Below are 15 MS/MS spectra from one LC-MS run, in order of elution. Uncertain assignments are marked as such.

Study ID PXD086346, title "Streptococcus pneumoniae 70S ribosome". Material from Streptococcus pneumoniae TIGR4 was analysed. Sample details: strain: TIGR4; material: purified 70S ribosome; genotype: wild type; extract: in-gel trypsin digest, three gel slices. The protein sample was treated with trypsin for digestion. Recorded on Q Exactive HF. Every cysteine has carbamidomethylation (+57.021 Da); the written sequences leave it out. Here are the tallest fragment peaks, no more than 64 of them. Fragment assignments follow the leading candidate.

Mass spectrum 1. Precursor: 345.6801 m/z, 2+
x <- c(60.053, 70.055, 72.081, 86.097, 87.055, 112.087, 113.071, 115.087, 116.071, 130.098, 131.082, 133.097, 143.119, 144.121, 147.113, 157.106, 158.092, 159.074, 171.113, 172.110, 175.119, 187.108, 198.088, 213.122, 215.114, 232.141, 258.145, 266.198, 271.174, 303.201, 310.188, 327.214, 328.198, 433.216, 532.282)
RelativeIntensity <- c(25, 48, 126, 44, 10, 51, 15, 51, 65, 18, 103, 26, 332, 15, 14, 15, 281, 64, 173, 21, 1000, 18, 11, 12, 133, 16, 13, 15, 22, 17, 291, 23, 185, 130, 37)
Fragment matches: -
Top candidate: no peptide assigned

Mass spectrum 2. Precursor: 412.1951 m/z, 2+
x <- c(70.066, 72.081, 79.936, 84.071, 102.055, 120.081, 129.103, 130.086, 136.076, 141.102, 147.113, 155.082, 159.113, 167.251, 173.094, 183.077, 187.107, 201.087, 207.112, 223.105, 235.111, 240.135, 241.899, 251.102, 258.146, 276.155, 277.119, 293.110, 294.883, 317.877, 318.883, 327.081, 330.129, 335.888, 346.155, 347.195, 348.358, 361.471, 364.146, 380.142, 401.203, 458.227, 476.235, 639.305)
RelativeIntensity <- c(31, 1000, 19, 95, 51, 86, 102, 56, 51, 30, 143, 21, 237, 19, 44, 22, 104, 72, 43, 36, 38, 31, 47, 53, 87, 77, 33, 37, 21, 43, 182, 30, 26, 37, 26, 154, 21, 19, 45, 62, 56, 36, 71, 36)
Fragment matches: -
Top candidate: unknown

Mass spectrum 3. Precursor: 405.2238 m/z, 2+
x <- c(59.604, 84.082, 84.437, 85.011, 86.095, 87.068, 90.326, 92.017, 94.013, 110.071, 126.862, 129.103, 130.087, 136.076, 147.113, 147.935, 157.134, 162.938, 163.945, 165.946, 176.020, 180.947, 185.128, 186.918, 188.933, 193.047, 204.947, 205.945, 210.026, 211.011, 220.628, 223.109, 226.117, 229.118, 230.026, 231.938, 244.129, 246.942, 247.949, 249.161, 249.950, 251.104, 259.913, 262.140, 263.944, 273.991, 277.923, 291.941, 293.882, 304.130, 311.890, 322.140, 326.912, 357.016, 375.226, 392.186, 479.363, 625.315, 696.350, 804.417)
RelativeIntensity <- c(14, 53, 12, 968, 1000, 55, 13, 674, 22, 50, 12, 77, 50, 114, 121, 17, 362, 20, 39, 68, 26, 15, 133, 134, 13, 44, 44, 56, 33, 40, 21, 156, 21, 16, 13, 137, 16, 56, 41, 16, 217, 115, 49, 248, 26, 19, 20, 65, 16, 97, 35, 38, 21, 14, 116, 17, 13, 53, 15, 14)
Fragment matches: y1 147.113; y2 262.140; y3 375.226; y5 625.315; y6 696.350; b2 185.128; y1-H2O 129.103; y1-NH3 130.087; y2-H2O 244.129; a2 157.134; internal-ASY-H2O 304.130; internal-ASY 322.140; imm K-NH3 84.082; imm L/I 86.095; imm Y 136.076
Top candidate: LASYLDK
Confidence: 0.50
Could also be: AISYIDK (confidence 0.20); other (confidence 0.30)

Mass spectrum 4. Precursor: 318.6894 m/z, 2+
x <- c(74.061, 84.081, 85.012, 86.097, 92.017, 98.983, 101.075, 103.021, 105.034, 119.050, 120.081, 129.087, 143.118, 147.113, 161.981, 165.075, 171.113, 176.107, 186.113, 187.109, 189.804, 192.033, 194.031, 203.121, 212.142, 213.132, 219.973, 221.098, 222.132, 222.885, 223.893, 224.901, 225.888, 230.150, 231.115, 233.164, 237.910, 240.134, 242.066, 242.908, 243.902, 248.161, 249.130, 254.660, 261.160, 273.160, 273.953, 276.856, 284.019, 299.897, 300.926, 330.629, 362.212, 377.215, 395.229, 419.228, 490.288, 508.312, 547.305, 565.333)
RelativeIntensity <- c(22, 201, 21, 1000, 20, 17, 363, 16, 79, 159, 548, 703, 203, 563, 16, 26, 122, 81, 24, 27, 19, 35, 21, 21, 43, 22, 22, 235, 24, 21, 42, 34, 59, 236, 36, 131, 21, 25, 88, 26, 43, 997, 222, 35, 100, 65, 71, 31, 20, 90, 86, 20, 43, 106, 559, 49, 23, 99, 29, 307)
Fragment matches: -
Top candidate: not identified

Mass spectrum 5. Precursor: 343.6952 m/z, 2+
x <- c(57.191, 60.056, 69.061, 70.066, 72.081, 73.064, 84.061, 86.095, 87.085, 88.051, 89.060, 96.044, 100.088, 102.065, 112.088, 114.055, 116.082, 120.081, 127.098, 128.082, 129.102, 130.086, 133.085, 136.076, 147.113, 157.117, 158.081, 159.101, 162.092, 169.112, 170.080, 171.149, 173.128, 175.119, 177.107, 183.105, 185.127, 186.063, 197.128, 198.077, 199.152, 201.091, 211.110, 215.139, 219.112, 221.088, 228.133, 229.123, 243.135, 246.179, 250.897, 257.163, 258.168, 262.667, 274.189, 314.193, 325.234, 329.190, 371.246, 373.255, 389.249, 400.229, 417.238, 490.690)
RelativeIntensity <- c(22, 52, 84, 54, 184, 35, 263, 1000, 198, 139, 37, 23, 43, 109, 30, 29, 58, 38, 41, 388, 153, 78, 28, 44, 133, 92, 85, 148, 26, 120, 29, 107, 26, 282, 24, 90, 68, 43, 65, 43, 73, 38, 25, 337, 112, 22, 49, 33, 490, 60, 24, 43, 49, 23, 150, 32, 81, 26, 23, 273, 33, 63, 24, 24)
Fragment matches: -
Top candidate: no confident match

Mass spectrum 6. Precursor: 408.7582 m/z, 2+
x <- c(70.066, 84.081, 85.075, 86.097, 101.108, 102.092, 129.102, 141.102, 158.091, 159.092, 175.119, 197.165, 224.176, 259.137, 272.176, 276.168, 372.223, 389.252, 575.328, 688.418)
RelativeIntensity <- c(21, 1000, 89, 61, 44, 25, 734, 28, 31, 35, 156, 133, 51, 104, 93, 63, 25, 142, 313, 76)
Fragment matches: -
Top candidate: no peptide assigned

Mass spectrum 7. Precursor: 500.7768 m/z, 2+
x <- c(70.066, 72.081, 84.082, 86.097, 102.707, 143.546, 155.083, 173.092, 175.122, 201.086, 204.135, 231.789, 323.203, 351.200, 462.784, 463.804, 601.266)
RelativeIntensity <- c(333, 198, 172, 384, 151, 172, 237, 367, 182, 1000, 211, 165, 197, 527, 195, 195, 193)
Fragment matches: y2 204.135; y3 351.200; b2 201.086; a2 173.092; internal-PG 155.083; imm P 70.066; imm V 72.081; imm K-NH3 84.082
Top candidate: AEVPGPVFGK
Confidence: 0.30
Could also be: other (confidence 0.70)

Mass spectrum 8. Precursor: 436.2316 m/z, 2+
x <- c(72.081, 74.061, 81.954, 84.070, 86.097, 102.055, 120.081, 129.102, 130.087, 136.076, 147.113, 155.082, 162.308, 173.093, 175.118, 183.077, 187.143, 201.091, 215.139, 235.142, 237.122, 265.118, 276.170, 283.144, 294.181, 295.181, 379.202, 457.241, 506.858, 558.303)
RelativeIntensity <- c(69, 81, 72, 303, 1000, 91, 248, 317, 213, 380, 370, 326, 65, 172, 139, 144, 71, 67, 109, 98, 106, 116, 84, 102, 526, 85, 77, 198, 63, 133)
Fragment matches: -
Top candidate: no reliable match

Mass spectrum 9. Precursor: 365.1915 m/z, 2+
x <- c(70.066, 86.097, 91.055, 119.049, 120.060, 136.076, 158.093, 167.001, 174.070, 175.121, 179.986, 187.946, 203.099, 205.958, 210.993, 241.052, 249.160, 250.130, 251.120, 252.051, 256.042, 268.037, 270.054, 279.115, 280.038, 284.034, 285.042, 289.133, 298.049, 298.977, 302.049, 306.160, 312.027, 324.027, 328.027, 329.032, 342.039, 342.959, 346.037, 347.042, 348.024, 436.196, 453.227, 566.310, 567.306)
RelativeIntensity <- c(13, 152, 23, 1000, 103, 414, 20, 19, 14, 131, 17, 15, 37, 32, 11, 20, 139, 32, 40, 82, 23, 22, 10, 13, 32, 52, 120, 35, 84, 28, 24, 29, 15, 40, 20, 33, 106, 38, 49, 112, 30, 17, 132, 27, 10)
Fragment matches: -
Top candidate: no peptide assigned

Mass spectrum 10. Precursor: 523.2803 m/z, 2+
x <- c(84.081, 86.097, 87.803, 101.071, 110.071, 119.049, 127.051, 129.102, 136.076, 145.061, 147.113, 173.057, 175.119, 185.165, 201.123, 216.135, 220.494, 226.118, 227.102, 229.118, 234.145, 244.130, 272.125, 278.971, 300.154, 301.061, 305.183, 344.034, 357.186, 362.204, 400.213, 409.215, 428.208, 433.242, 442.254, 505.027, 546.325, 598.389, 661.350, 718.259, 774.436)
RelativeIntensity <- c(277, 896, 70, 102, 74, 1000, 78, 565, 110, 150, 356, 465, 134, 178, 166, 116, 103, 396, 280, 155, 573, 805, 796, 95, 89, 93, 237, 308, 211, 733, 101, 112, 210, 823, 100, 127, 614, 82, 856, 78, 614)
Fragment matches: -
Top candidate: not identified

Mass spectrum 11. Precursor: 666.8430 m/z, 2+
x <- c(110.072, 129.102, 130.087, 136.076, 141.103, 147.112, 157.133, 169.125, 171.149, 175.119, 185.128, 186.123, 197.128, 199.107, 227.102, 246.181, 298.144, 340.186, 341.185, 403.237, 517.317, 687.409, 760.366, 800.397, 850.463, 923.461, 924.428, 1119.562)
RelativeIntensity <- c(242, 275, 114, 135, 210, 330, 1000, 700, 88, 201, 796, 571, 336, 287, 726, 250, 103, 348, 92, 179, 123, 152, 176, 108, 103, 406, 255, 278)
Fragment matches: -
Top candidate: no peptide assigned

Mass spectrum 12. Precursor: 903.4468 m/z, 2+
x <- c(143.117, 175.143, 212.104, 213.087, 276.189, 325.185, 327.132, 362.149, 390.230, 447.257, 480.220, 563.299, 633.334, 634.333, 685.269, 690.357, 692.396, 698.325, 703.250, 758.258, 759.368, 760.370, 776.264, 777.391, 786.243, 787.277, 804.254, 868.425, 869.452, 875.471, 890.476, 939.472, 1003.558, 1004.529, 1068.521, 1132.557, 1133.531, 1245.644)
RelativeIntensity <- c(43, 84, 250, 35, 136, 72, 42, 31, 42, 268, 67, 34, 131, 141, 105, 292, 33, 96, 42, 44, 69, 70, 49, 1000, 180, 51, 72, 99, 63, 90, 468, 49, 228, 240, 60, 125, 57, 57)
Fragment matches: y4 480.220; y6 698.325; y8 868.425; y9 939.472; y10 1068.521; y9-CH4SO 875.471; y12-CH4SO 1245.644; a2 143.117
Top candidate: GIDPNLQEAGIAFGM[+15.9949]TR
Confidence: 0.90
Could also be: none
Organism: Streptococcus pneumoniae

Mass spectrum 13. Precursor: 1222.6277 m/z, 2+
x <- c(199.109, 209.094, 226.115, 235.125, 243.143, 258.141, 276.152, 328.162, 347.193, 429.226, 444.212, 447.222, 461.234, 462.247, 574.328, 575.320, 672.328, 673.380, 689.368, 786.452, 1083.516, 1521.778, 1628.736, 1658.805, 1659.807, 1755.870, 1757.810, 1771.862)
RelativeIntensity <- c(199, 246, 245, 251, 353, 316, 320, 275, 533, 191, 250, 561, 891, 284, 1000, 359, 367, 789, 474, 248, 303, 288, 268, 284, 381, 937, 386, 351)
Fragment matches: y2 276.152; y3 347.193; y4 461.234; y5 574.328; y6 673.380; y14 1521.778; y16 1755.870; b2 243.143; b6 689.368; b15 1658.805; b16 1771.862; y2-H2O 258.141; y4-NH3 444.212; b2-NH3 226.115; b6-NH3 672.328; internal-PT 199.109; internal-PTFT 447.222; b15 isotope 1659.807
Top candidate: NKPTFTPHTDTGDFVIVINAEK
Confidence: 0.90
Could also be: none
Organism: Streptococcus pneumoniae

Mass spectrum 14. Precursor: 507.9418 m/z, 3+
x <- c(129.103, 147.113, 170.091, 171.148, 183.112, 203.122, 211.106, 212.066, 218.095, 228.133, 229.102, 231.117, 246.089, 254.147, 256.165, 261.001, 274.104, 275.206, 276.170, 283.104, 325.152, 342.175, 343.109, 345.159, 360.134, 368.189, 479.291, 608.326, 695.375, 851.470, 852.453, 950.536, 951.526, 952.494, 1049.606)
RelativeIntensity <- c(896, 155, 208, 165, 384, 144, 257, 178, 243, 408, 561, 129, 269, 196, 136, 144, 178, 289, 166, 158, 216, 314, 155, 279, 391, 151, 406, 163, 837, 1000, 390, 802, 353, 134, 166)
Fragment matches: -
Top candidate: unassigned

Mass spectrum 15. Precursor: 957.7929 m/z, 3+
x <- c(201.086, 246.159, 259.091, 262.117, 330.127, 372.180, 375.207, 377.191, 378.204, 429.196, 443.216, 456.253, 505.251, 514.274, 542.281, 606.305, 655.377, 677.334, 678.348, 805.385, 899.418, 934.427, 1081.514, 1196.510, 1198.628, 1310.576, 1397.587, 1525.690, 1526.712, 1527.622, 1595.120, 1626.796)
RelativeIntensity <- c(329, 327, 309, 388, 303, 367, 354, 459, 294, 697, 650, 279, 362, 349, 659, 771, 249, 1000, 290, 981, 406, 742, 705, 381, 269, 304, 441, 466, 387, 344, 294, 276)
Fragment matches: -
Top candidate: unidentified
A peptide near this m/z would explain some peaks: VAEEIIFNVQTTGASNDFEQATQMAR (3+, m/z 957.46): b4 429.196; y4 505.251; b5 542.281; y5 606.305; y9 1081.514; y11 1310.576